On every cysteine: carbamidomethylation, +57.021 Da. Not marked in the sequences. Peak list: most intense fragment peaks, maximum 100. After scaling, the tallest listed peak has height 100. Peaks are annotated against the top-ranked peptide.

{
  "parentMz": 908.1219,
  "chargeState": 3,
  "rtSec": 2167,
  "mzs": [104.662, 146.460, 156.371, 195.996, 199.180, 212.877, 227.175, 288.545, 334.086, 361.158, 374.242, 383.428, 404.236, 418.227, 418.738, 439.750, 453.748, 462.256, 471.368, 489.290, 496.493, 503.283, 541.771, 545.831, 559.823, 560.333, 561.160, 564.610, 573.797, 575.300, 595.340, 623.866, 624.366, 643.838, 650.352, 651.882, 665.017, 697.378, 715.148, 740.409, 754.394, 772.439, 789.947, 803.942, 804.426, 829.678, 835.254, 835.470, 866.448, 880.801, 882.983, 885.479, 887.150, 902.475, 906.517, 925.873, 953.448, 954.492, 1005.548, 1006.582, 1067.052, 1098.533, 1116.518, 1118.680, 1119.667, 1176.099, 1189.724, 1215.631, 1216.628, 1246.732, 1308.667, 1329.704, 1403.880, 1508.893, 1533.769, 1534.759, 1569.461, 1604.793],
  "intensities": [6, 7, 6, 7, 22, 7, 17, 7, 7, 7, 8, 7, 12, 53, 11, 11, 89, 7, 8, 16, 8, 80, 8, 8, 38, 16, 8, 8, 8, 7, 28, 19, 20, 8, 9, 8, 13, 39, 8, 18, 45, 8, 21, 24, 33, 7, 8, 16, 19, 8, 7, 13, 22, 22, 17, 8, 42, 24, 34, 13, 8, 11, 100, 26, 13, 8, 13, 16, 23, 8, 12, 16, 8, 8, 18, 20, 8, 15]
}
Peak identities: y3 at 374.24, b8 2+ at 418.23, b9 2+ at 453.75, y4 at 503.28, b11 2+ at 559.82, b12 2+ at 595.34, b13 2+ at 623.87, b13 2+ M+1 at 624.37, y5 at 650.35, b14 2+ at 697.38, b15 2+ at 754.39, b16 2+ at 803.94, y8 at 953.45, b10 at 1005.55, y9 at 1116.52, y21 2+ at 1176.10
Candidates, best first:
1. AATQLRGHAVLAGM(+15.99)NVYSSEFENIK [99%]
PTMs: oxidation on M14
Formula: C118H188N34O38S
Theoretical neutral mass: 2721.3544 Da
Error: -3.9 ppm
Explained intensity: 46%
Bond coverage: 14 of 24
From protein: Protein disulfide-isomerase A5 (PDIA5, Q14554)
Position in protein: 195-219
Species: Homo sapiens
Measured neutral mass: 2721.344 Da
Stretches of unproven order: A1-Q4, L5-H8, S18-E20, N23-K25

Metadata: Origin (species): Homo sapiens. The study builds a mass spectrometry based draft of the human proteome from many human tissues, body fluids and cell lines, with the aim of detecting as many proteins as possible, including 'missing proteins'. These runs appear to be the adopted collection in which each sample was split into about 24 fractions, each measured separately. The digestion used trypsin. Fragment ions were generated by HCD.